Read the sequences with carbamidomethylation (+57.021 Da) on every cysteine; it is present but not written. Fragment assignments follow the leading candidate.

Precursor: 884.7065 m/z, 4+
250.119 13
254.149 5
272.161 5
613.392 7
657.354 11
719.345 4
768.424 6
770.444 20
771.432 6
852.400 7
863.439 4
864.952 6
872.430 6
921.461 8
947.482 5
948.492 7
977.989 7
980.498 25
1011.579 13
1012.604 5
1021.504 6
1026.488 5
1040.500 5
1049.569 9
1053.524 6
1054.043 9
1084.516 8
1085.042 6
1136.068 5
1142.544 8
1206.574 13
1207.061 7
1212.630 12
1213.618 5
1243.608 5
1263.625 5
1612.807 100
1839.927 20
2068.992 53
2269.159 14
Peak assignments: 657.354 [b7]; 770.444 [b8]; 863.439 [y14^2+]; 977.989 [y16^2+]; 1011.579 [b10]; 1026.488 [y17-NH3^2+]; 1206.574 [y20^2+]; 1612.807 [y13]; 1839.927 [y15]; 2068.992 [y17]
Hits:
1. KTGN[+0.9840]GVVILQIEDVNDNIPVIQRPDLNMCNR 0.75

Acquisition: organism=Danio rerio. The sample: material: regenerating mandible tissue. The peptides result from digestion with trypsin. MS/MS acquired on Q Exactive HF. Multiply charged fragments may be listed at their singly charged m/z, since the data were charge-deconvoluted.